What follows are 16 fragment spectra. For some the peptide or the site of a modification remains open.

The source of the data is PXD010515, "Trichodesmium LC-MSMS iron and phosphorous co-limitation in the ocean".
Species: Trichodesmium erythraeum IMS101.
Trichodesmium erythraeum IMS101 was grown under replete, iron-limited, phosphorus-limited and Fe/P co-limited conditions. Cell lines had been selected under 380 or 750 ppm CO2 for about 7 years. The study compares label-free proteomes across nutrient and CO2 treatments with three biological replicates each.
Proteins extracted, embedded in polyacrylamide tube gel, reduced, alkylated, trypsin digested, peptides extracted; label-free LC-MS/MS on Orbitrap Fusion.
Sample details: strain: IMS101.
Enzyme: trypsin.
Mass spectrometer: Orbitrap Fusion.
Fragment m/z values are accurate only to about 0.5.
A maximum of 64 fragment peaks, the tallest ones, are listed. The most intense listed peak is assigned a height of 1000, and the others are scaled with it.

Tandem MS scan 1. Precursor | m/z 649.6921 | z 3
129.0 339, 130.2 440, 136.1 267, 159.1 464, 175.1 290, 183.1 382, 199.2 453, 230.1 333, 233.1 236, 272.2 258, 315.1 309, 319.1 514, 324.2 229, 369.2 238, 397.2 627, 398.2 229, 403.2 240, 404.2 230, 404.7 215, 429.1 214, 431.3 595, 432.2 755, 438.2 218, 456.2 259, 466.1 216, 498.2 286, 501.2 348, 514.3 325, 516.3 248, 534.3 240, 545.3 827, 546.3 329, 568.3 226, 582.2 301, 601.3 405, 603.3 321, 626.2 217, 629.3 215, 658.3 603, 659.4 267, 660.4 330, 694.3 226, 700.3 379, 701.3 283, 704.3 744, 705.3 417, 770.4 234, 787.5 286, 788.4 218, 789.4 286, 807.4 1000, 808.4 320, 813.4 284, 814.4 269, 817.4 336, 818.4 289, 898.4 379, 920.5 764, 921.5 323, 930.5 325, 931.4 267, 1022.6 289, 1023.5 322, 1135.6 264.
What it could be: {"TQFGLLM[Oxidation]PILLGTDGVQK": 0.98}
Share of listed intensity explained: 26%
Bonds covered: 10 of 17
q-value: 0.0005
From protein: Tyrosine--tRNA ligase (tyrS, Q119C0)
Species: Trichodesmium erythraeum
Assigned peaks: 230.1 [b2], 324.2 [y6(2+)], 431.3 [y4], 466.1 [y9(2+)], 546.3 [y5], 629.3 [y6-H2O], 660.4 [b6], 704.3 [y7], 705.3 [y7 M+1], 787.5 [b15(2+)], 789.4 [b7-H2O], 807.4 [b7], 808.4 [b7 M+1], 817.4 [y8], 930.5 [y9]

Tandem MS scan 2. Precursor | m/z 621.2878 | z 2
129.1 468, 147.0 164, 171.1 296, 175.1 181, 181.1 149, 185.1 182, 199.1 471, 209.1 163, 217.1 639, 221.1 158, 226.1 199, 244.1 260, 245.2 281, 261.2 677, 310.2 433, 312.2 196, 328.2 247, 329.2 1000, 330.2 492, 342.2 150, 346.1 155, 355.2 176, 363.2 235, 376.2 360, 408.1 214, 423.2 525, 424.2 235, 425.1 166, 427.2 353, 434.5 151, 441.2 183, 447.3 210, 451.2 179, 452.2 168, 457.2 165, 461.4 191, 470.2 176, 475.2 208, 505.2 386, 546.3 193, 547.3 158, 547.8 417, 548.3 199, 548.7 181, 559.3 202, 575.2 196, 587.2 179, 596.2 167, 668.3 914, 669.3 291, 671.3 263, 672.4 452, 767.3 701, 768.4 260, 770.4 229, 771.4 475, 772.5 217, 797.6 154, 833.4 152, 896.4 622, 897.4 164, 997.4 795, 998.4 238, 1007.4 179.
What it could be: {"FPTEVYEDNK": 0.99}
Share of listed intensity explained: 46%
Bonds covered: 9 of 9
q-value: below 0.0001
From protein: UPF0182 protein Tery_4385 (Tery_4385, Q10WK0)
Species: Trichodesmium erythraeum
Assigned peaks: 129.1 [y1-H2O], 147.0 [y1], 217.1 [a2], 244.1 [y2-NH3], 245.2 [b2], 261.2 [y2], 328.2 [b3-H2O], 346.1 [b3], 376.2 [y3], 447.3 [a4], 457.2 [b4-H2O], 475.2 [b4], 505.2 [y4], 546.3 [a5], 547.8 [y9(2+)], 668.3 [y5], 669.3 [y5 M+1], 767.3 [y6], 768.4 [y6 M+1], 896.4 [y7], 897.4 [y7 M+1], 997.4 [y8], 998.4 [y8 M+1]

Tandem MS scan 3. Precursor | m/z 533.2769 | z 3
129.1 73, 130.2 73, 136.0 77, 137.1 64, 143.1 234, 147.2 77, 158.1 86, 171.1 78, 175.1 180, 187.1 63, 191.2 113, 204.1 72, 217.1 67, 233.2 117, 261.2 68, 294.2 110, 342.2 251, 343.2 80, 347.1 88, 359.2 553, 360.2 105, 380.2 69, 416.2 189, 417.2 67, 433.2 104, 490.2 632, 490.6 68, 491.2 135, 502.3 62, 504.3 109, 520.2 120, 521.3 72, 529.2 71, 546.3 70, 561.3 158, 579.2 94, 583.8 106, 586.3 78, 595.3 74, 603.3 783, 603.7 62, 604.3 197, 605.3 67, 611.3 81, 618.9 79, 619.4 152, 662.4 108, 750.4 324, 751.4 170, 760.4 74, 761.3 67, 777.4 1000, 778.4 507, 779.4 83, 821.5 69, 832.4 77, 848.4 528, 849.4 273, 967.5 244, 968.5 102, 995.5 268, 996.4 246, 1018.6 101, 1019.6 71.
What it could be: {"RIYAGTDAFLMPSR": 0.99}
Share of listed intensity explained: 63%
Bonds covered: 10 of 13
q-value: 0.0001
From protein: Glycogen synthase (glgA, Q113E3)
Species: Trichodesmium erythraeum
Assigned peaks: 129.1 [a1], 136.0 [Y immonium], 158.1 [y1-NH3], 175.1 [y1], 217.1 [b3(2+)], 342.2 [y3-NH3], 359.2 [y3], 360.2 [y3 M+1], 380.2 [b7-H2O(2+)], 433.2 [b3], 490.2 [y4], 504.3 [b4], 561.3 [b5], 586.3 [y5-NH3], 603.3 [y5], 611.3 [b11-H2O(2+)], 662.4 [b6], 750.4 [y6], 751.4 [y6 M+1], 760.4 [b7-NH3], 777.4 [b7], 778.4 [b7 M+1], 821.5 [y7], 848.4 [b8], 849.4 [b8 M+1], 995.5 [b9]

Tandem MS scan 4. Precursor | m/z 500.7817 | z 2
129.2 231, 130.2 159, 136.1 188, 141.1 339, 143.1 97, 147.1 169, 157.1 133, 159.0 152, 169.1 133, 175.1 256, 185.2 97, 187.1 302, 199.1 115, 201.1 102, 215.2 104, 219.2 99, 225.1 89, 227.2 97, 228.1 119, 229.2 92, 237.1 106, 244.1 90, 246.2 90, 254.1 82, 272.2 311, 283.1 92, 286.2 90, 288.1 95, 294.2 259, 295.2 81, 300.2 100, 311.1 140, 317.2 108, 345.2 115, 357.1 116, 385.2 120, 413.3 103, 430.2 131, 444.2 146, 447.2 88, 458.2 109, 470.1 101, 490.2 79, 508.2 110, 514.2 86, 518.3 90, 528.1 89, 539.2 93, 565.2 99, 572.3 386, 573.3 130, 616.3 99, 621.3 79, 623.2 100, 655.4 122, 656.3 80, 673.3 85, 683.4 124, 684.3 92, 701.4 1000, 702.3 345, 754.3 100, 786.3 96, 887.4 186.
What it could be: {"LWENIVAR": 0.99}
Share of listed intensity explained: 38%
Bonds covered: 7 of 7
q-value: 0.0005
From protein: Metal-dependent carboxypeptidase (Tery_3995, Q10XK6)
Species: Trichodesmium erythraeum
Assigned peaks: 157.1 [y1-H2O], 159.0 [W immonium], 175.1 [y1], 228.1 [y2-H2O], 246.2 [y2], 272.2 [a2], 300.2 [b2], 345.2 [y3], 444.2 [y7(2+)], 458.2 [y4], 572.3 [y5], 573.3 [y5 M+1], 701.4 [y6], 702.3 [y6 M+1], 887.4 [y7]

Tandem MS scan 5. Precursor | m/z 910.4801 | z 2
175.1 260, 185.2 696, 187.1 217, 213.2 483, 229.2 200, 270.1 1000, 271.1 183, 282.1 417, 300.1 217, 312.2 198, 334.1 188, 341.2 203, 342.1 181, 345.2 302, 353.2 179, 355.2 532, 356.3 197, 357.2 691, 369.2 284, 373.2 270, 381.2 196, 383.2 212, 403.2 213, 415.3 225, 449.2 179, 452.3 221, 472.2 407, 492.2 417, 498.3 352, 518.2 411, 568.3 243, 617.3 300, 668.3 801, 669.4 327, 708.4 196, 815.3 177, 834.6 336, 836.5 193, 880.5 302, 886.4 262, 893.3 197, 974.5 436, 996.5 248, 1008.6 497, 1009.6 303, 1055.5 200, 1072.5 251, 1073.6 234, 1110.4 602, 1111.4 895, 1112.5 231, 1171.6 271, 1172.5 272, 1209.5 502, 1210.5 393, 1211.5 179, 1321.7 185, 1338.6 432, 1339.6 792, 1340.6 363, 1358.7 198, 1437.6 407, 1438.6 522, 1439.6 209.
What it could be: {"VISVDAYVSAM[Oxidation]PVDPLK": 0.99}
Share of listed intensity explained: 24%
Bonds covered: 8 of 16
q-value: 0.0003
From protein: Phytoene dehydrogenase (Tery_4011, Q10XJ3)
Species: Trichodesmium erythraeum
Assigned peaks: 185.2 [a2], 213.2 [b2], 282.1 [b3-H2O], 300.1 [b3], 357.2 [y3], 381.2 [b4-H2O], 472.2 [y4], 668.3 [y6], 669.4 [y6 M+1], 815.3 [y7], 886.4 [y8], 1055.5 [y10-NH3], 1072.5 [y10]

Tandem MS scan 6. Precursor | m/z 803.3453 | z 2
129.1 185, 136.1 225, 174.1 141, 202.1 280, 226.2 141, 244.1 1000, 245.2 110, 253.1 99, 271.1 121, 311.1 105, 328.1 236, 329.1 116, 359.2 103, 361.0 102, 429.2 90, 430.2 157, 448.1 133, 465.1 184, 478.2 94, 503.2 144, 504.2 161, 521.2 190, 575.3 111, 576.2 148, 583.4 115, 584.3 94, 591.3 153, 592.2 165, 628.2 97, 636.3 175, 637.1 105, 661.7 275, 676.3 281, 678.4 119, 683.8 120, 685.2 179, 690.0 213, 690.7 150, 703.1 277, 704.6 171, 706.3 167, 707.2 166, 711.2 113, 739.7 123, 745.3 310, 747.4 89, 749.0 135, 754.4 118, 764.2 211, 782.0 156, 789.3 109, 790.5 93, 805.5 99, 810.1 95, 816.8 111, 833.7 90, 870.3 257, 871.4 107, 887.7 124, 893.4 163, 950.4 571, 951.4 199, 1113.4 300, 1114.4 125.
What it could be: {"NSSGFYGEQNYDPK": 0.99}
Share of listed intensity explained: 38%
Bonds covered: 7 of 13
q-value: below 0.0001
From protein: Cell division protein FtsZ (ftsZ, Q10Y59)
Species: Trichodesmium erythraeum
Assigned peaks: 129.1 [y1-H2O], 136.1 [Y immonium], 174.1 [a2], 202.1 [b2], 226.2 [y2-H2O], 244.1 [y2], 271.1 [b3-H2O], 328.1 [b4-H2O], 359.2 [y3], 504.2 [y4-H2O], 628.2 [a6], 636.3 [y5], 893.4 [y7], 950.4 [y8], 951.4 [y8 M+1], 1113.4 [y9], 1114.4 [y9 M+1]

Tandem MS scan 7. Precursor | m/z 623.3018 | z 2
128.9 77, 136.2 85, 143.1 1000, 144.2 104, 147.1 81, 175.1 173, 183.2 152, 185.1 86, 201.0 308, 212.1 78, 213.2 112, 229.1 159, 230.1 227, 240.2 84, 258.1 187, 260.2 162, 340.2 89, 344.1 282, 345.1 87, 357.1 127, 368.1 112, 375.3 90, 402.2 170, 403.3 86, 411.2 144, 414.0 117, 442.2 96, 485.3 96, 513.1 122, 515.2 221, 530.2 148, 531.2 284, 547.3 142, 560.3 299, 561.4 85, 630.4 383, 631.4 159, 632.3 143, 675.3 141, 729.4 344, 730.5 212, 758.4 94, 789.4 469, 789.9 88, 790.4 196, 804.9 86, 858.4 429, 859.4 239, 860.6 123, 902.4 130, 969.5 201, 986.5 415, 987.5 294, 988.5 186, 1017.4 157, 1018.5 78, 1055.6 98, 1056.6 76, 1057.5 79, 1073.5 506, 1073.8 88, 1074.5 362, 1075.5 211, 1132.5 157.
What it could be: {"LDDLNDNADLK": 0.99}
Share of listed intensity explained: 28%
Bonds covered: 9 of 10
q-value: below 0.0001
From protein: Peptidase-like (Tery_1974, Q113U9)
Species: Trichodesmium erythraeum
Assigned peaks: 147.1 [y1], 201.0 [a2], 212.1 [b2-NH3], 229.1 [b2], 260.2 [y2], 344.1 [b3], 375.3 [y3], 560.3 [y5], 561.4 [y5 M+1], 675.3 [y6], 789.4 [y7], 902.4 [y8], 986.5 [b9], 987.5 [b9 M+1], 1017.4 [y9], 1018.5 [y9 M+1], 1132.5 [y10]

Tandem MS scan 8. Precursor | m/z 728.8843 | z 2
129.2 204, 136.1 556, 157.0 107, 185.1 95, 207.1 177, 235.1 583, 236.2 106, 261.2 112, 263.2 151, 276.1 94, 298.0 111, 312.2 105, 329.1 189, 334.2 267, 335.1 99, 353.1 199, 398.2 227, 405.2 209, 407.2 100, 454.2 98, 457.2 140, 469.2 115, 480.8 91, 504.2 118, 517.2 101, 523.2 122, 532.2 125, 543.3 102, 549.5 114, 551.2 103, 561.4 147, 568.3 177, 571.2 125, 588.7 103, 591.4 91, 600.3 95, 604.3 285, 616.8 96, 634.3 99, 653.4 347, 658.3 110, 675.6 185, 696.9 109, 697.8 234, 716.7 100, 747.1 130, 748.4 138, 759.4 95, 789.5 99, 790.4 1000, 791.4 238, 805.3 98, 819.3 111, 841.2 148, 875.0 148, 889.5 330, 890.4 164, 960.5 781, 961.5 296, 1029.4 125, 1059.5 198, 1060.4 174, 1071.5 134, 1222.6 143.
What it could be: {"YAYVAVGEFKPGR": 0.99}
Share of listed intensity explained: 45%
Bonds covered: 8 of 12
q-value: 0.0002
From protein: Antibiotic biosynthesis monooxygenase (Tery_4935, Q10V74)
Species: Trichodesmium erythraeum
Assigned peaks: 157.0 [y1-H2O], 207.1 [a2], 235.1 [b2], 329.1 [y3], 398.2 [b3], 457.2 [y4], 469.2 [a4], 480.8 [y9(2+)], 568.3 [b5], 604.3 [y5], 790.4 [y7], 791.4 [y7 M+1], 889.5 [y8], 890.4 [y8 M+1], 960.5 [y9], 961.5 [y9 M+1], 1059.5 [y10], 1222.6 [y11]

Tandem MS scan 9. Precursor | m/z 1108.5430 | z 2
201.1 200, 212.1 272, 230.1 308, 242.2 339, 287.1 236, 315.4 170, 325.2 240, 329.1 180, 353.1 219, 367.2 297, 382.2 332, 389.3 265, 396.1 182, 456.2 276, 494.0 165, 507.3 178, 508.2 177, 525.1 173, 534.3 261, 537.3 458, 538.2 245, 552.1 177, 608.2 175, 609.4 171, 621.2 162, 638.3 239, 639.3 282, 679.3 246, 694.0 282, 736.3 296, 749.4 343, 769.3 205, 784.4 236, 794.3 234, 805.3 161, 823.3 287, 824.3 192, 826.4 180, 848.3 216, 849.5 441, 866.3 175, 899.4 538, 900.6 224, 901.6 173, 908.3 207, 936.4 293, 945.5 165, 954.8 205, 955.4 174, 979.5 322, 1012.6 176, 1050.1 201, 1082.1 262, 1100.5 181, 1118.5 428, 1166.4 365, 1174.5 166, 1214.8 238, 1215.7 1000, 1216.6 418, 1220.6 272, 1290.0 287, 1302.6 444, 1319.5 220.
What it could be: {"ANTQLQEESPPNIDAQIYGK": 0.90}
Share of listed intensity explained: 24%
Bonds covered: 8 of 19
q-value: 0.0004
From protein: Transferase hexapeptide repeat (Tery_3847, Q10XY5)
Species: Trichodesmium erythraeum
Assigned peaks: 287.1 [b3], 367.2 [y3], 608.2 [y5], 638.3 [b6-H2O], 639.3 [b6-NH3], 679.3 [y6], 794.3 [y7], 1118.5 [y10], 1215.7 [y11], 1216.6 [y11 M+1], 1302.6 [y12]

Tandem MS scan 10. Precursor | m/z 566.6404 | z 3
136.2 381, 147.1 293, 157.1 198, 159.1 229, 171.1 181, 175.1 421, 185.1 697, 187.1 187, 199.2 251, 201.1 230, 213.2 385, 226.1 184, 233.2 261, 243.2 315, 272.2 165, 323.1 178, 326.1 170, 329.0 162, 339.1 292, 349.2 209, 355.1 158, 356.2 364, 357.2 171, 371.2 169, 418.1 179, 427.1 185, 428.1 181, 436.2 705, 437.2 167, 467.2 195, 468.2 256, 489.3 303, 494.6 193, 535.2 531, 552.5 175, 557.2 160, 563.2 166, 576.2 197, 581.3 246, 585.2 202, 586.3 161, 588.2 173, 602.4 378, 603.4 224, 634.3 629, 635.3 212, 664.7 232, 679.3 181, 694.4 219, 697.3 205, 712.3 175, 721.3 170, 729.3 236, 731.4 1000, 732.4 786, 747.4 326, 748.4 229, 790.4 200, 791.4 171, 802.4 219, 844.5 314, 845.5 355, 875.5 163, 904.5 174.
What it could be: {"INQPQIEQIVVSSDK": 0.99}
Share of listed intensity explained: 31%
Bonds covered: 10 of 14
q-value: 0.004
From protein: glutamate synthase (ferredoxin) (Tery_0466, Q119A1)
Species: Trichodesmium erythraeum
Assigned peaks: 147.1 [y1], 175.1 [y3(2+)], 339.1 [b3-NH3], 349.2 [y3], 356.2 [b3], 418.1 [y4-H2O], 436.2 [y4], 437.2 [y4 M+1], 467.2 [b8-H2O(2+)], 535.2 [y5], 563.2 [b5-H2O], 581.3 [b5], 634.3 [y6], 635.3 [y6 M+1], 694.4 [b6], 747.4 [y7], 875.5 [y8]

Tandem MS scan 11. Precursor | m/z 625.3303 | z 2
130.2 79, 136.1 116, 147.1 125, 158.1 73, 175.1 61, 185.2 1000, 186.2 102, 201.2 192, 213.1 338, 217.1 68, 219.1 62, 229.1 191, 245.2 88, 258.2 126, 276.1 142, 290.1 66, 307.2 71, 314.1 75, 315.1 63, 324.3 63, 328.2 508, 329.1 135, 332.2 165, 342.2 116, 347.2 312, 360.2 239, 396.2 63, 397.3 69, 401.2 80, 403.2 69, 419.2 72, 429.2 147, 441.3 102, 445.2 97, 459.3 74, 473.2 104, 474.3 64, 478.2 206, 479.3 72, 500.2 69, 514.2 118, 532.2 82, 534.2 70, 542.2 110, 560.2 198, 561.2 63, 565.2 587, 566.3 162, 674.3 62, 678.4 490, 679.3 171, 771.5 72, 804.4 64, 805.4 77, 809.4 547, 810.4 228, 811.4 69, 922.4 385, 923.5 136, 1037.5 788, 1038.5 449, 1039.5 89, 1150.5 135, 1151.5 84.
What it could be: {"VLDLMLSMAEK": 0.99}
Share of listed intensity explained: 64%
Bonds covered: 10 of 10
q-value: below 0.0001
From protein: Glyceraldehyde-3-phosphate dehydrogenase (Tery_2881, Q110M1)
Species: Trichodesmium erythraeum
Assigned peaks: 147.1 [y1], 185.2 [a2], 213.1 [b2], 258.2 [y2-H2O], 276.1 [y2], 328.2 [b3], 347.2 [y3], 396.2 [y7-H2O(2+)], 441.3 [b4], 478.2 [y4], 479.3 [y4 M+1], 565.2 [y5], 566.3 [y5 M+1], 678.4 [y6], 679.3 [y6 M+1], 809.4 [y7], 810.4 [y7 M+1], 922.4 [y8], 923.5 [y8 M+1], 1037.5 [y9], 1038.5 [y9 M+1], 1150.5 [y10], 1151.5 [y10 M+1]

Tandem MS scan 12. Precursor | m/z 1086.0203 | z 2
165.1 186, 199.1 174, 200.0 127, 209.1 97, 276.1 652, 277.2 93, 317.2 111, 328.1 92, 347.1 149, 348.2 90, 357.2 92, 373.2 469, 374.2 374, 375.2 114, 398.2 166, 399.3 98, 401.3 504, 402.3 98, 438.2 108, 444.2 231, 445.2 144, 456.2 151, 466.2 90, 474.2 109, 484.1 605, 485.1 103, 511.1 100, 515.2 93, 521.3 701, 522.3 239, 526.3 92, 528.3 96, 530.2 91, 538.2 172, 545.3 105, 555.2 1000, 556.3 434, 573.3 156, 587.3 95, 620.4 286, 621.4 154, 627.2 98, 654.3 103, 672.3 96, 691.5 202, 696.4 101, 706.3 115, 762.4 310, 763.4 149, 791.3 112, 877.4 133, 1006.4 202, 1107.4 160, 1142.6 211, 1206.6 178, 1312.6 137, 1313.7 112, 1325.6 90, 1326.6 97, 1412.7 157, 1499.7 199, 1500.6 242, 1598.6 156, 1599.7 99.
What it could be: {"EPFQAVSSSMTEDAAVFGGLK": 0.99}
Share of listed intensity explained: 51%
Bonds covered: 12 of 20
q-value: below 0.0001
From protein: Nitrogenase molybdenum-iron protein beta chain (nifK, O84930)
Species: Trichodesmium erythraeum
Assigned peaks: 199.1 [a2], 209.1 [b2-H2O], 317.2 [y3], 357.2 [y4-NH3], 474.2 [a4], 484.1 [b4-H2O], 521.3 [y5], 522.3 [y5 M+1], 545.3 [a5], 555.2 [b5-H2O], 556.3 [b5-H2O M+1], 573.3 [b5], 620.4 [y6], 621.4 [y6 M+1], 654.3 [b6-H2O], 672.3 [b6], 691.5 [y7], 762.4 [y8], 763.4 [y8 M+1], 877.4 [y9], 1006.4 [y10], 1107.4 [y11], 1325.6 [y13], 1412.7 [y14], 1499.7 [y15], 1598.6 [y16], 1599.7 [y16 M+1]

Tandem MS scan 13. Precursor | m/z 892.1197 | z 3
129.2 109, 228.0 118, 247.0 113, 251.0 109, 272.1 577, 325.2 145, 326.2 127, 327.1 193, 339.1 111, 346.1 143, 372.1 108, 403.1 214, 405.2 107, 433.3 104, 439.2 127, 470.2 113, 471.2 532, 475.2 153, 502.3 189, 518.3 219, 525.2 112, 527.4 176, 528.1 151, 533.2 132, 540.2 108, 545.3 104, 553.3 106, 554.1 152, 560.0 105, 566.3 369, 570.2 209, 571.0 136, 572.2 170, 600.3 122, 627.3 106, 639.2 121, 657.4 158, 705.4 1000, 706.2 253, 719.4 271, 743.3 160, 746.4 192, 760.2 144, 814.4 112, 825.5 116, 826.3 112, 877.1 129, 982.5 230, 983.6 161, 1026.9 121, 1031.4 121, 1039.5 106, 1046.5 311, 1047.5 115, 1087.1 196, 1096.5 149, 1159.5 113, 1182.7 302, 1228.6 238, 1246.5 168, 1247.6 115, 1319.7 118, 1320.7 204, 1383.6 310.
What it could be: {"GVDMVLMLSTMLHSIGVGNM[Oxidation]TPAGVK": 0.90}
Share of listed intensity explained: 31%
Bonds covered: 12 of 25
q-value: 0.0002
From protein: ornithine cyclodeaminase (Tery_4659, Q10VU6)
Species: Trichodesmium erythraeum
Assigned peaks: 129.2 [a2 or y1-H2O], 272.1 [b3], 403.1 [b4], 471.2 [y5], 502.3 [b5], 572.2 [y6], 719.4 [y7], 746.4 [b7], 814.4 [y16(2+)], 1046.5 [y11], 1087.1 [y21(2+)], 1159.5 [y12], 1246.5 [y13], 1247.6 [y13 M+1], 1383.6 [y14]

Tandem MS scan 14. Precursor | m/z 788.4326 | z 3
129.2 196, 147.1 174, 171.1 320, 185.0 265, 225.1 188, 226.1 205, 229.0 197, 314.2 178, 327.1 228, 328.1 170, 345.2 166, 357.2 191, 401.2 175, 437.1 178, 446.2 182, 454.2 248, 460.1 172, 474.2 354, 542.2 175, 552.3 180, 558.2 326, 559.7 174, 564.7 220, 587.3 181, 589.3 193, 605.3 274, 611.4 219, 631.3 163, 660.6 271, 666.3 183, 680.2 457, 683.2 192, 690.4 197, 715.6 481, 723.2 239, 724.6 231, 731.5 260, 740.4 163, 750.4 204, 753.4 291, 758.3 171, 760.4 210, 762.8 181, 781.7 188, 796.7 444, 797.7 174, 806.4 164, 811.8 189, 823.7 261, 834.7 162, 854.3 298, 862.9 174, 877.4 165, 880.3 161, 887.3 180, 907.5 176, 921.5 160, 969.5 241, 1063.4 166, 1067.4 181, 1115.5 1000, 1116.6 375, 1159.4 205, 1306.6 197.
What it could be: {"TPAKPVAEINNLPGLEDKITDK": 0.60, "something else": 0.40}
Assigned peaks: 129.2 [y1-H2O], 147.1 [y1], 171.1 [a2], 345.2 [y3-H2O], 454.2 [b9(2+)], 558.2 [y10(2+)], 587.3 [y5-NH3], 758.3 [b15(2+)], 880.3 [b17(2+)], 907.5 [b9], 1115.5 [y10], 1116.6 [y10 M+1]

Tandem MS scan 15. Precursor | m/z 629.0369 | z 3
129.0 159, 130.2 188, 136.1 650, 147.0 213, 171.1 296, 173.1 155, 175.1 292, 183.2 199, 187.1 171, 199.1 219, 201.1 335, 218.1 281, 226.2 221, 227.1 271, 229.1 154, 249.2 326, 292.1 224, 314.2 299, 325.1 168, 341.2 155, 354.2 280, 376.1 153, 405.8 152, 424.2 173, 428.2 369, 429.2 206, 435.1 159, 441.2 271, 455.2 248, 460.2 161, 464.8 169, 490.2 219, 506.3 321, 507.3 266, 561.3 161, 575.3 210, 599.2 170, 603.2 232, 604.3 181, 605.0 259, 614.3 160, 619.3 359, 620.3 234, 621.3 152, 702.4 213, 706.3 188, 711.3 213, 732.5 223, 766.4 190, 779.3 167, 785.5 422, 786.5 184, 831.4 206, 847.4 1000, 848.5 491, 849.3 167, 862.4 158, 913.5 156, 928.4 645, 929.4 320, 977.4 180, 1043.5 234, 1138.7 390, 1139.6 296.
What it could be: {"IYQLTQPQKPLFPIAK": 0.99}
Share of listed intensity explained: 31%
Bonds covered: 9 of 15
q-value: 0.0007
From protein: HI0933-like protein (Tery_4574, Q10W24)
Species: Trichodesmium erythraeum
Assigned peaks: 129.0 [y1-H2O], 136.1 [Y immonium], 147.0 [y1], 201.1 [y2-NH3], 218.1 [y2], 249.2 [a2], 314.2 [y3-NH3], 428.2 [y4], 490.2 [a4], 575.3 [y5], 599.2 [b10(2+)], 619.3 [b5], 785.5 [y7], 786.5 [y7 M+1], 913.5 [y8], 1138.7 [y10], 1139.6 [y10 M+1]

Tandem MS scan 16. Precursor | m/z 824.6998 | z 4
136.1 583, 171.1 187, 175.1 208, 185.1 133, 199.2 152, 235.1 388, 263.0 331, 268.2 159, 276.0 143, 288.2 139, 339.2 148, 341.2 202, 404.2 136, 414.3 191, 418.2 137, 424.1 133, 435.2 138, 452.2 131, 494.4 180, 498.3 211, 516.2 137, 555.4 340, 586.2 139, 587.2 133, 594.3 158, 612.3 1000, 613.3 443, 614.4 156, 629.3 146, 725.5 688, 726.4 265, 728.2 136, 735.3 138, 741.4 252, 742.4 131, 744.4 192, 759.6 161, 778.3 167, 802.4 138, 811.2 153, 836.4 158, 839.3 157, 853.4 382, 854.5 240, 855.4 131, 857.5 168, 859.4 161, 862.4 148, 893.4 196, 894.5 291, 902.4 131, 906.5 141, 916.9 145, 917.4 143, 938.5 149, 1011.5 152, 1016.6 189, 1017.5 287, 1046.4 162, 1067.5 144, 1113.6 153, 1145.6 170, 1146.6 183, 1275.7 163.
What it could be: {"VYVATPKPPGTYPGIIFYSDIYQLGGPIIR": 0.90}
Share of listed intensity explained: 46%
Bonds covered: 10 of 29
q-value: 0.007
From protein: Carboxymethylenebutenolidase (Tery_0392, Q119G4)
Species: Trichodesmium erythraeum
Assigned peaks: 136.1 [Y immonium], 175.1 [y1], 235.1 [a2], 263.0 [b2], 288.2 [y2], 498.3 [y4], 516.2 [b5-H2O], 555.4 [y5], 612.3 [y6], 613.3 [y6 M+1], 725.5 [y7], 726.4 [y7 M+1], 741.4 [b7-H2O], 853.4 [y8], 854.5 [y8 M+1], 1011.5 [y18(2+)], 1016.6 [y9], 1017.5 [b19-H2O(2+)]